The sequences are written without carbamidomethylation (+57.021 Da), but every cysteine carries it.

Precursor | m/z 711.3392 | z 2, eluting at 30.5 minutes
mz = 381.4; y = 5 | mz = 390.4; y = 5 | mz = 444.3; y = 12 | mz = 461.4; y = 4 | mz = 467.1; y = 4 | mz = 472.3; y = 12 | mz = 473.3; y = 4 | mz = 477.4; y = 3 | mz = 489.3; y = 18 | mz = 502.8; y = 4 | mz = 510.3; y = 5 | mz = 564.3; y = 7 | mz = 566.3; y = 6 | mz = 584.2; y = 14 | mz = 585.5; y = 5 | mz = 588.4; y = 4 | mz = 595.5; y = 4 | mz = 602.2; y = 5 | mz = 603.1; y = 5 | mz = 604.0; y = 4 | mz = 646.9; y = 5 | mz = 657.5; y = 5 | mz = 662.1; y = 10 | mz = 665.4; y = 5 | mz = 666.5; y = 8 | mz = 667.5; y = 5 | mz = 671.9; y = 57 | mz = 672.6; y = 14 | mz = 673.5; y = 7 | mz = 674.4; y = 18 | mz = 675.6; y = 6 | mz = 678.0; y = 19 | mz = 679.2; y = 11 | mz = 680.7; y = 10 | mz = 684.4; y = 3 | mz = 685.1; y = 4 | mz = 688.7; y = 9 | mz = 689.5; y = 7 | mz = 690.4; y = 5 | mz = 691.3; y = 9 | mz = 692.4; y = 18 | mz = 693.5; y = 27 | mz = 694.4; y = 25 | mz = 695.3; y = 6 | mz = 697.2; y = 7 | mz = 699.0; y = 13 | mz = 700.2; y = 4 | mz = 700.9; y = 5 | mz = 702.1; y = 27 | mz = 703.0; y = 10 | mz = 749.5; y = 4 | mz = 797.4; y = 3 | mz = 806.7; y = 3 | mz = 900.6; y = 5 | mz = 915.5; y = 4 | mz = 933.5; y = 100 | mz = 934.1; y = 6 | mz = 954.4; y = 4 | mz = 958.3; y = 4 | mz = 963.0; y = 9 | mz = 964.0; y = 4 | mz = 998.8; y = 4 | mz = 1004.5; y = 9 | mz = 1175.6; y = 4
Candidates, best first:
1. VFGNAPPNTM(+15.99)TEK, very likely, 90%
Precursor mass error: -1.3 ppm
Matched intensity: 27%
Backbone bonds with an ion: 5 of 12
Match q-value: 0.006
Protein: WD repeat and FYVE domain-containing protein 3 (Wdfy3, Q6VNB8)
Position in protein: 61-73
Taxon: Mus musculus
Residues whose order the peaks leave open: G3-N4, P6-N8, T9-K13
Assignments: 390.4: a4 | 461.4: a5 | 472.3: b5-NH3 | 473.3: b5-NH3 isotope | 489.3: b5 | 662.1: y12++ | 665.4: b7-H2O | 797.4: b8 | 915.5: y8-H2O | 933.5: y8 | 1004.5: y9 | 1175.6: y11

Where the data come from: Sampled organism(s): Mus musculus. Sample conditions: run type: fraction series; material: brain; extract: whole proteome, in-gel tryptic digest; fraction: 1. The peptides come from proteins digested with trypsin. Fragmentation was carried out by CID, with LTQ Orbitrap as the instrument. Fragment m/z values are accurate only to about 0.5.